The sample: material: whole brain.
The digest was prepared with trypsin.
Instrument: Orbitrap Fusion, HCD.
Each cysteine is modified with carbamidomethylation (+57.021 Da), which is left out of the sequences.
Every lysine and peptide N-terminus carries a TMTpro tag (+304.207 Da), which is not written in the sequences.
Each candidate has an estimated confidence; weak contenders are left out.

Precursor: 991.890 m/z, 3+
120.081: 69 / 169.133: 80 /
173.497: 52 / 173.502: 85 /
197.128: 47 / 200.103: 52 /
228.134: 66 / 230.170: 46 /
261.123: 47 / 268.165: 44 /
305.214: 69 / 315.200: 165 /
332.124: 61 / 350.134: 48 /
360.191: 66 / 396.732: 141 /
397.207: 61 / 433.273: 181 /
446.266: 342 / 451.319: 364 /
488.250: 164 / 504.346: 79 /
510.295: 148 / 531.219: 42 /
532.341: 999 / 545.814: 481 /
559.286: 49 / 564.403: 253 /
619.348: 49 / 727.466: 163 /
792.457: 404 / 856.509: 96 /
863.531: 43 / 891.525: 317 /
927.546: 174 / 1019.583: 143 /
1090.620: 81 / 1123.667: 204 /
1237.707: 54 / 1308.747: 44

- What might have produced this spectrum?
  GAVPYVQAFDSLLANPVAEYLK, probability 0.99

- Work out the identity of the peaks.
  y1 451.319; y2 564.403; y3 727.466; y4 856.509; y5 927.546; y7 1123.667; y9 1308.747; b2 433.273; b3 532.341; b5 792.457; b6 891.525; b7 1019.583; b8 1090.620; a3 504.346; a6 863.531; internal VP-CO 169.133; internal VP 197.128; internal QA 200.103; internal VQ 228.134; internal PY 261.123; internal AVP 268.165; internal FDS-H2O 332.124; internal FDS 350.134; internal VPY 360.191; internal PVAE 397.207; internal PYVQ 488.250; internal PYVQA 559.286; imm. F 120.081; cleaved tag 305.214